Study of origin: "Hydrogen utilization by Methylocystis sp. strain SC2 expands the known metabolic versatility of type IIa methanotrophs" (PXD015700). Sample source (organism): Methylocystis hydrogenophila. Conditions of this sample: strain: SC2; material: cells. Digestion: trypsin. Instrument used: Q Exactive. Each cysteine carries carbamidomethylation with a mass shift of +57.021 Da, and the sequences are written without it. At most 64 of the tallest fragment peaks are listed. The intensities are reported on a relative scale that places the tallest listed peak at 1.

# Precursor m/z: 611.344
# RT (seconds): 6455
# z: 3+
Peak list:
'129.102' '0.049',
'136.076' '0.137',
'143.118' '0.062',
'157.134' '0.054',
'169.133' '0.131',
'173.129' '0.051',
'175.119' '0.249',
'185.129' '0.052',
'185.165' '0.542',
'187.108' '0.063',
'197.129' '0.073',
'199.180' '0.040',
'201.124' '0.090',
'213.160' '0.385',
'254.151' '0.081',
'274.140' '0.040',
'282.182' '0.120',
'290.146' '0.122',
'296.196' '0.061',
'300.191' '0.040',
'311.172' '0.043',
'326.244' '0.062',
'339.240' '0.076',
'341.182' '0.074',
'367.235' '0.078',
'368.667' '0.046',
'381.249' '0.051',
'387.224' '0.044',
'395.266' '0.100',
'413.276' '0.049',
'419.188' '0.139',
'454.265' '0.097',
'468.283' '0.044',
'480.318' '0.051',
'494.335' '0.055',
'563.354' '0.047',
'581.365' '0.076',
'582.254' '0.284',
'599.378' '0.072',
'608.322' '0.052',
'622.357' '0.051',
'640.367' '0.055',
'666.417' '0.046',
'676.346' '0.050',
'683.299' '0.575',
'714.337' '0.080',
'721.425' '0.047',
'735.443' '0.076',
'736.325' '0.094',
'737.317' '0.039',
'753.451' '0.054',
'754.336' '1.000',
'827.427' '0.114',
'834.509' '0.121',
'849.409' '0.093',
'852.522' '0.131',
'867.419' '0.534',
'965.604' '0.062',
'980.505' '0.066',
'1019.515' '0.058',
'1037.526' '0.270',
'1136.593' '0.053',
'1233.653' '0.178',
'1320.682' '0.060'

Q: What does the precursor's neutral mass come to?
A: 1831.010 Da, obtained as 3 × (m/z − 1.00728).

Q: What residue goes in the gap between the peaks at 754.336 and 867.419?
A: Peak-to-peak difference 113.083; matches leucine or isoleucine (L/I), residue mass 113.084.

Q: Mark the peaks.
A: Y immonium (136.076) | int IA-CO (157.134) | int PV-CO (169.133) | int LS-CO (173.129) | y1 (175.119) | int IA (185.129) | a2 (185.165) | int SV (187.108) | int PV (197.129) | int LS (201.124) | b2 (213.160) | int PVG (254.151) | int SVS (274.140) | int VLS-H2O (282.182) | y2 (290.146) | int VLS (300.191) | b3 (326.244) | int SPVG (341.182) | int PVGI (367.235) | y6-H2O^2+ (368.667) | int LSVS (387.224) | b4-H2O (395.266) | b4 (413.276) | y3 (419.188) | int PVGII (480.318) | b5-H2O (494.335) | b6-H2O (581.365) | y4 (582.254) | b6 (599.378) | y11-H2O^2+ (608.322) | y5 (683.299) | y6-H2O (736.325) | y6-NH3 (737.317) | y6 (754.336) | b9-H2O (834.509) | y7-H2O (849.409) | b9 (852.522) | y7 (867.419) | b10 (965.604) | y8 (980.505) | y9-H2O (1019.515) | y9 (1037.526) | y10 (1136.593) | y11 (1233.653) | y12 (1320.682)

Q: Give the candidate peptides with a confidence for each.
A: IVLSVSPVGIIATYEDR
Estimated confidence: secure

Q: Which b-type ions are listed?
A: b2, b3, b4, b6, b9 and b10.

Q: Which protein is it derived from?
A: GSCFA domain-containing protein (LMG27198_07140, A0A9W6GRF4, Methylocystis echinoides), residues 232 to 248 (not unique: other genes encoding it, 2).

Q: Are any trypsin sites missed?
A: None were missed.